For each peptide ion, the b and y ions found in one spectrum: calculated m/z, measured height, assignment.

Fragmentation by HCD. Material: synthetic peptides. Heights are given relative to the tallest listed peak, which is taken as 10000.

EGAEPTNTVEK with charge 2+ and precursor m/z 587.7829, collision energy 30
147.11: 700 y1
187.07: 700 b2
258.11: 1200 b3
276.16: 700 y2
375.22: 300 y3
387.15: 700 b4
394.71: 3899 y7++
476.27: 400 y4
590.31: 700 y5
691.36: 700 y6
788.41: 10000 y7
917.46: 800 y8
988.49: 300 y9
1045.52: 200 y10

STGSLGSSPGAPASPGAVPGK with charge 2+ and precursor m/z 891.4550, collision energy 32
147.11: 600 y1
189.09: 400 b2
204.13: 1100 y2
246.11: 300 b3
301.19: 10000 y3
333.14: 900 b4
400.26: 1000 y4
440.75: 100 y10++
446.22: 400 b5
503.25: 300 b6
528.31: 100 y6
553.30: 700 y13++
590.28: 300 b7
625.37: 3701 y7
677.31: 300 b8
712.40: 800 y8
783.44: 100 y9
880.49: 3999 y10
902.42: 500 b11
951.53: 400 y11
1008.55: 600 y12
1105.60: 5601 y13
1157.54: 200 b14
1192.63: 1100 y14
1279.66: 500 y15
1336.69: 1100 y16
1382.65: 200 b17
1481.72: 200 b18

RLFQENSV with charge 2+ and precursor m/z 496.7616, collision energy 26
118.09: 2900 y1
205.12: 5000 y2
270.19: 1500 b2
273.16: 700 b4++
319.16: 300 y3
337.68: 700 b5++
394.71: 600 b6++
417.26: 3701 b3
438.22: 5801 b7++
545.32: 6899 b4
674.36: 7002 b5
788.40: 10000 b6
875.44: 6001 b7

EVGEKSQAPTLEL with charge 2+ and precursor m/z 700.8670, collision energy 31
132.10: 2285 y1
229.12: 4570 b2
261.14: 3999 y2
286.14: 571 b3
374.23: 2000 y3
415.18: 571 b4
463.73: 857 b9++
514.26: 2856 b10++
543.28: 857 b5
570.80: 1143 b11++
572.33: 9141 y5
630.31: 857 b6
635.32: 857 b12++
643.37: 2000 y6
758.37: 2285 b7
829.41: 10000 b8
926.46: 571 b9
986.55: 857 y9
1027.51: 5142 b10
1140.59: 3713 b11
1172.62: 2856 y11
1269.63: 571 b12

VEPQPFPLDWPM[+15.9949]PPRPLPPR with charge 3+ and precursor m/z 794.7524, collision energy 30
175.12: 303 y1
229.12: 808 b2
326.17: 505 b3
454.23: 404 b4
465.29: 101 y8++
587.33: 909 y10++
680.37: 4546 y11++
698.35: 303 b6
737.88: 909 y12++
794.43: 3030 y13++
795.40: 6870 b7
842.95: 5454 y14++
916.49: 707 y15++
965.01: 10000 y16++
1029.04: 202 y17++
1077.57: 1111 y18++
1359.74: 202 y11

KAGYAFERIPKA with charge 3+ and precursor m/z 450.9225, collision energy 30
200.14: 1277 b2
218.15: 1703 y2
315.20: 3831 y3
420.22: 1277 b4
430.75: 1277 y7++
462.24: 5958 b8++
466.27: 2340 y8++
491.26: 2127 b5
518.78: 5106 b9++
547.80: 2340 y9++
567.31: 1703 b10++
576.31: 7236 y10++
611.83: 10000 y11++
631.36: 1703 b11++
713.43: 2766 y6
860.50: 4042 y7
931.54: 3405 y8

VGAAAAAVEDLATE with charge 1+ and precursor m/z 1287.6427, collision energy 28
228.13: 200 b3
249.11: 200 y2
299.17: 700 b4
320.15: 100 y3
370.21: 1801 b5
433.23: 100 y4
441.25: 4600 b6
512.28: 10000 b7
611.35: 4900 b8
677.30: 100 y6
740.39: 2200 b9
776.37: 300 y7
847.40: 200 y8
855.42: 4600 b10
918.44: 100 y9
968.50: 2200 b11
1039.54: 900 b12
1140.59: 300 b13

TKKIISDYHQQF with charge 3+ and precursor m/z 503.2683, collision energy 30
166.09: 10000 y1
230.15: 4399 b2
236.17: 300 b4++
292.71: 2700 b5++
294.14: 900 y2
336.23: 800 b6++
358.24: 1801 b3
393.74: 2000 b7++
422.20: 400 y3
471.33: 4399 b4
475.27: 300 b8++
543.80: 6299 b9++
559.26: 1100 y4
584.41: 1500 b5
607.83: 7500 b10++
639.83: 1300 y10++
671.45: 500 b6
671.86: 5801 b11++
703.88: 700 y11++
722.33: 900 y5
786.47: 1100 b7
837.35: 1200 y6
924.38: 2100 y7
949.54: 1100 b8
1037.47: 500 y8
1086.59: 700 b9